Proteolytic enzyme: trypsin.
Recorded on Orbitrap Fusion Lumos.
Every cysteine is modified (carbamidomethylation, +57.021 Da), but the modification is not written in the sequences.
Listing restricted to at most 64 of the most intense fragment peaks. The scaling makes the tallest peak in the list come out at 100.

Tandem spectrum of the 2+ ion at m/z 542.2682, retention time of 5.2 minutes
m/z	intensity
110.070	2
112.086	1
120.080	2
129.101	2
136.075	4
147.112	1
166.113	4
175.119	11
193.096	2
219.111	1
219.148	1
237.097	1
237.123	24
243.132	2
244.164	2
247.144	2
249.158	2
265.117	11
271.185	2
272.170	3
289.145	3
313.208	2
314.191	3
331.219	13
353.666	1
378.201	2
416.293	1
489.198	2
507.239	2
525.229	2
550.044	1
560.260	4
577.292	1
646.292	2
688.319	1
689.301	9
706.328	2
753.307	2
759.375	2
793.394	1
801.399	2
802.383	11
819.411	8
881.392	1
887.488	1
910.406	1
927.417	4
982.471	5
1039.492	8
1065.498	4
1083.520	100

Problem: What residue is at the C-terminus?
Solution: Arginine, i.e. R.

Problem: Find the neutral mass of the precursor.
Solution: 1082.522 Da, where the mass equals 2 times (m/z − 1.00728).

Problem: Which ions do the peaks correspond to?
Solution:
- 175.119: y1 +R
- 331.219: y2 +R
- 577.292: y4 +MD
- 289.145: y4^2
- 706.328: y5 +E
- 353.666: y5^2
- 819.411: y6 +L
- 982.471: y7 +Y
- 265.117: b2 +TY
- 378.201: b3 +L
- 507.239: b4 +E
- 753.307: b6 +MD
- 313.208: y2-H2O
- 314.191: y2-NH3
- 560.260: y4-NH3
- 688.319: y5-H2O
- 689.301: y5-NH3
- 801.399: y6-H2O
- 802.383: y6-NH3
- 237.123: a2
- 1083.520: precursor
- 243.132: internal LE
- 489.198: internal LEMD
- 112.086: R-NH3 immonium
- 136.075: Y immonium

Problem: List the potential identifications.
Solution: TYLEMDRR
Estimated confidence: high, 99%
Competing matches: none close

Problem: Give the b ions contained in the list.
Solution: b2, b3, b4 and b6.